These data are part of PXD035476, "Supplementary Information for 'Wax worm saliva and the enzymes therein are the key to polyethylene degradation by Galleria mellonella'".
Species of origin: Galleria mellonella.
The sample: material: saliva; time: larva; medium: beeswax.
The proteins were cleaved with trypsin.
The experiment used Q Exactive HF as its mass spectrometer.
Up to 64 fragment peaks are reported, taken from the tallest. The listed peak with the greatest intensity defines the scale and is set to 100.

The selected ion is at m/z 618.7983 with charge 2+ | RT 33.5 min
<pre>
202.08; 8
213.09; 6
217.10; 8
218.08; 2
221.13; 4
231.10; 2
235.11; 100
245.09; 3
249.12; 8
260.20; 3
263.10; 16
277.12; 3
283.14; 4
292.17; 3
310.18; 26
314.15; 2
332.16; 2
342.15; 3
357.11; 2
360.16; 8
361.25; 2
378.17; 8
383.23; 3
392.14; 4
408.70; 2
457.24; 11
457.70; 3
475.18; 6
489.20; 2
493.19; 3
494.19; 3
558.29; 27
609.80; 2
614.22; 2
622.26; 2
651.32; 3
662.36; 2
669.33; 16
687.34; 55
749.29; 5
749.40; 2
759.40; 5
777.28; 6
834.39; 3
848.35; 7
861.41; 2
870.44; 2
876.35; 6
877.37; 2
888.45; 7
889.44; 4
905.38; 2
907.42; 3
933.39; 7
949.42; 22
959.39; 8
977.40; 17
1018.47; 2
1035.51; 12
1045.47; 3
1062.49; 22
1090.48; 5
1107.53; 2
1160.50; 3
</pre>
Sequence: SNFENYVTIK with a sodium ion in place of a proton (+21.982 Da) (unlocalised)
Estimated confidence: 0.90
Competing matches: nothing close
From protein: Apolipophorin isoform X1 (LOC113521068, A0A6J1X726)
Species: Galleria mellonella
Peak identities:
y_2: 260.20
y_3: 361.25
y_7: 888.45
y_8: 1035.51
b_2: 202.08
b_5: 614.22
b_6: 777.28
b_7: 876.35
b_8: 977.40
b_9: 1090.48
y_7-H2O: 870.44
b_8-H2O: 959.39
a_6: 749.29
a_7: 848.35
a_9: 1062.49
precursor-H2O^2: 609.80